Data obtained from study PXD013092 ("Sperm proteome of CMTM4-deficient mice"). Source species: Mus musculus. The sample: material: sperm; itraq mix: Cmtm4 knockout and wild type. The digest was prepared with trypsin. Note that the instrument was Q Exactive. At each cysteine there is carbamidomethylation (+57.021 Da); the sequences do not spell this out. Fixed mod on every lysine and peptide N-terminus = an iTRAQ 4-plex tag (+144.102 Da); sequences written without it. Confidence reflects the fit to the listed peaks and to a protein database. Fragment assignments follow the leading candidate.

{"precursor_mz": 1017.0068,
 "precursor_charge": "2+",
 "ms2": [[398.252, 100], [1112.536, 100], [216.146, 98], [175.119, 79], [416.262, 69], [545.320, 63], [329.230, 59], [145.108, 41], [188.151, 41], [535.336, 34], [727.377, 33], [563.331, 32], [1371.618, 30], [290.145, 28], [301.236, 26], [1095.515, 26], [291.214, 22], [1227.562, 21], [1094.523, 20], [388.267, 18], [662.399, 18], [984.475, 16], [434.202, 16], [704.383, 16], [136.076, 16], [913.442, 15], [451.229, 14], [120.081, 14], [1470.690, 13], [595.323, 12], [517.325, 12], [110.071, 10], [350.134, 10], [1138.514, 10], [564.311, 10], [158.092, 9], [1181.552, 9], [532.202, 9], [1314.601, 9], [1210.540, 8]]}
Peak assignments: {"120.081": "Imm-F", "136.076": "Imm-Y", "145.108": "tag ion", "158.092": "y(1)-NH3", "175.119": "y(1)", "188.151": "a(1)", "216.146": "b(1)", "301.236": "a(2)", "329.230": "b(2)", "350.134": "int GEY", "388.267": "a(3)", "398.252": "b(3)-H2O", "416.262": "b(3)", "434.202": "y(3)-NH3", "451.229": "y(3)", "535.336": "a(4)", "545.320": "b(4)-H2O", "563.331": "b(4)", "564.311": "y(4)", "662.399": "b(5)", "727.377": "y(5)", "913.442": "y(7)", "984.475": "y(8)", "1094.523": "y(9)-H2O", "1095.515": "y(9)-NH3", "1112.536": "y(9)", "1210.540": "y(10)-NH3", "1227.562": "y(10)", "1314.601": "y(11)", "1371.618": "y(12)", "1470.690": "y(13)"}
Best hit: AISFVGSN(deam)QAGEYIFER
Match confidence: confident
Other candidates: -
PTMs: deamidation on N8 | Elemental formula: C89[13C]3H137N22[15N]O29 | Theoretical neutral mass: 2032.0024 Da | Protein: Methylmalonate-semialdehyde/malonate-semialdehyde dehydrogenase [acylating], mitochondrial (Aldh6a1, Q9EQ20) | Location: 256-272 | Observed mass: 2031.999 Da | Order not fixed by the main ion series: G11-E12, F15-E16